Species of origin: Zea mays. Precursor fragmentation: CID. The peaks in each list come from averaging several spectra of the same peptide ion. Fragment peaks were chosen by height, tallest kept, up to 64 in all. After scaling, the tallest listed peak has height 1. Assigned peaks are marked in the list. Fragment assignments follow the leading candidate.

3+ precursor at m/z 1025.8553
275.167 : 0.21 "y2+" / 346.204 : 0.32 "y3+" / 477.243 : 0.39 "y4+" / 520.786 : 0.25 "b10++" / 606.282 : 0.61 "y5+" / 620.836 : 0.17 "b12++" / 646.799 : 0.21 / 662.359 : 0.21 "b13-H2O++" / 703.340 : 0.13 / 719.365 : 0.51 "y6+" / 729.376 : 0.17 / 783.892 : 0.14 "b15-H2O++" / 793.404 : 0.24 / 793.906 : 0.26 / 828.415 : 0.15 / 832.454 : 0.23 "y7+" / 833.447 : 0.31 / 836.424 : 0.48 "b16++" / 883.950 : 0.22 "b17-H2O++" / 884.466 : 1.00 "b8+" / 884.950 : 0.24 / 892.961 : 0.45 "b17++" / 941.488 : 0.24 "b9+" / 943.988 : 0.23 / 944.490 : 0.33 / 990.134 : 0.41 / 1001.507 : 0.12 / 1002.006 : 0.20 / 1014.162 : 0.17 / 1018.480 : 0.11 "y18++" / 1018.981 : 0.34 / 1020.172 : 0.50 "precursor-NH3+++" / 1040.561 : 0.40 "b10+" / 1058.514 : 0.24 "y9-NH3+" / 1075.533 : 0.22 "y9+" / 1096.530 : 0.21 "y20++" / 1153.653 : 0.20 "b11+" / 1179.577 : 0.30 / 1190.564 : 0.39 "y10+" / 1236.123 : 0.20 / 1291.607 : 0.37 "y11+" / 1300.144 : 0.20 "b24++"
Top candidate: LREDGSLIGVLSTDQSLTDNELLEMAQK
Confidence: 0.99
Mods: none
Molecular formula: C129H219N35O49S
Bond coverage: 15 of 27
Order taken from the database: L1-I8, T13-S16, N20-E21, Q27-K28